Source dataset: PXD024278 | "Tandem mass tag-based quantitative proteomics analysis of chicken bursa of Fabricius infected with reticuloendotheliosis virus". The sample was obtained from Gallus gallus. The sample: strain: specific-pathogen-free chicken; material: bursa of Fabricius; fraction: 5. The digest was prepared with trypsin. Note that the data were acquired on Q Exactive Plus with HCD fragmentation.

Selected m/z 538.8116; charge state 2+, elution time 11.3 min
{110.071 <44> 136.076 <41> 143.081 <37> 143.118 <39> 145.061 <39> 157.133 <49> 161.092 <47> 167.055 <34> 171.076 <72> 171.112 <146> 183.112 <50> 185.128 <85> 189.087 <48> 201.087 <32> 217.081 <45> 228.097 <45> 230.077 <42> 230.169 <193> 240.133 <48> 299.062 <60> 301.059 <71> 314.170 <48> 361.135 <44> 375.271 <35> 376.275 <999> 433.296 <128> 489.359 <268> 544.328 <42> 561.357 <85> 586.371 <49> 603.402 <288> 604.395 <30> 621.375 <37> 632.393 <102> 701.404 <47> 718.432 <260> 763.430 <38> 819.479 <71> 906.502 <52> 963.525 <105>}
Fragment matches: 143.12 -> a2 | 145.06 -> internal GS | 161.09 -> internal ST-CO | 171.08 -> internal ST-H2O | 171.11 -> b2 | 189.09 -> internal ST | 217.08 -> internal TD | 230.08 -> internal DN | 230.17 -> whole tag | 240.13 -> b3-H2O | 361.14 -> internal GSTD | 376.28 -> y1 | 489.36 -> y2 | 586.37 -> y3-NH3 | 603.40 -> y3 | 701.40 -> y4-NH3 | 718.43 -> y4 | 819.48 -> y5 | 906.50 -> y6 | 963.53 -> y7
Rank 1: IGSTDNIK(+229.16)
Probability correct: 99%
Next best: none
Elemental formula: C43[13C]4H82N11[15N]O16 | Monoisotopic mass: 1075.6076 Da | Error: +0.9 ppm | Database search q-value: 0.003